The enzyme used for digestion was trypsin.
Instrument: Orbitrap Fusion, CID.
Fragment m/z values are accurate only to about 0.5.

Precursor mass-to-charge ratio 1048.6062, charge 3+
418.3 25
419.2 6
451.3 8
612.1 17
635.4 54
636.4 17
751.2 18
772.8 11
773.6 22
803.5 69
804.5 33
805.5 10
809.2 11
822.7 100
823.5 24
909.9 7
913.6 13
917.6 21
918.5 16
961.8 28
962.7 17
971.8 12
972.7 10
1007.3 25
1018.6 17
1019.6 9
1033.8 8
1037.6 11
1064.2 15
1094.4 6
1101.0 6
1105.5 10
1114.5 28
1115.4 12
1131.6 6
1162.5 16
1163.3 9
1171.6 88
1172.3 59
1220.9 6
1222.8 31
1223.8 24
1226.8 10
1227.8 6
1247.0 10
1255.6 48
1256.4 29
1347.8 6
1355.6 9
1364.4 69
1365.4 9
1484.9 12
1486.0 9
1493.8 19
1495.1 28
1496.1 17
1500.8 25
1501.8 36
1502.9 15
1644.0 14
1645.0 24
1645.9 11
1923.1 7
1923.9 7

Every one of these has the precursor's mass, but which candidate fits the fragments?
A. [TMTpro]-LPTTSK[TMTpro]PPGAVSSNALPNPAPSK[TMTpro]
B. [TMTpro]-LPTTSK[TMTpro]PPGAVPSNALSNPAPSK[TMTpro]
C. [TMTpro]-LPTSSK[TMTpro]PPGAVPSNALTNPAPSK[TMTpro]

Option C.

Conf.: very strong
Marked peaks: 418.3 b1, 419.2 b1 M+1, 451.3 y1, 612.1 b6^2, 635.4 y3, 636.4 y3 M+1, 751.2 y12^2, 803.5 y5, 804.5 y5 M+1, 822.7 b11^2, 909.9 y22^3, 917.6 y6, 961.8 y17^2, 971.8 b14^2, 1007.3 b15^2, 1018.6 y7, 1019.6 y7 M+1, 1114.5 b17^2 or y8-NH3, 1131.6 y8, 1171.6 b18^2, 1222.8 b6, 1223.8 b6 M+1, 1255.6 b20^2, 1500.8 y12, 1644.0 b11